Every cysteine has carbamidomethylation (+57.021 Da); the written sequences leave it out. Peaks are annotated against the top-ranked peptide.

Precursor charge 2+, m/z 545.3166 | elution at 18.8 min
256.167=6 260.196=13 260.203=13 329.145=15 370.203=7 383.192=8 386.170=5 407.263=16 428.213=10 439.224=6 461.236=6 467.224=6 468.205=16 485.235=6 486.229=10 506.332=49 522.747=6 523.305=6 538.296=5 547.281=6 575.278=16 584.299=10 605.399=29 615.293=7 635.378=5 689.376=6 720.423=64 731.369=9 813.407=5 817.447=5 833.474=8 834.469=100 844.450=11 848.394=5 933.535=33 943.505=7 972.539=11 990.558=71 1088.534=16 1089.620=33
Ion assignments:
| m/z | ion |
|---|---|
| 260.196 | y2 |
| 407.263 | y3 |
| 506.332 | y4 |
| 605.399 | y5 |
| 720.423 | y6 |
| 834.469 | y7 |
| 933.535 | y8 |
| 990.558 | y9 |
| 256.167 | b3 |
| 370.203 | b4 |
| 485.235 | b5 |
| 584.299 | b6 |
| 817.447 | y7-NH3 |
| 972.539 | y9-H2O |
| 467.224 | b5-H2O |
| 468.205 | b5-NH3 |
| 813.407 | b8-NH3 |
| 1089.620 | p |
| 329.145 | internal VND |
| 428.213 | internal VNDV |
| 461.236 | internal DVVF |
Putative IDs:
* VGVNDVVFIK (0.99)
PTMs: none
Monoisotopic mass: 1088.6230 Da
Precursor error: -4.0 ppm
Bonds covered: 8 of 9
Precursor neutral mass: 1088.619 Da
Residues whose order the peaks leave open: I9-K10

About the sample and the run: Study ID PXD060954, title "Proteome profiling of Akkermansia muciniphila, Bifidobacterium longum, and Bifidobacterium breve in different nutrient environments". Biological source: Akkermansia muciniphila ATCC BAA-835. Sample details: strain: ATCC BAA-835; treatment: monoculture; medium: BHI base medium; material: cell pellet; time: 24 h. Enzyme: trypsin. These spectra were measured on timsTOF Pro.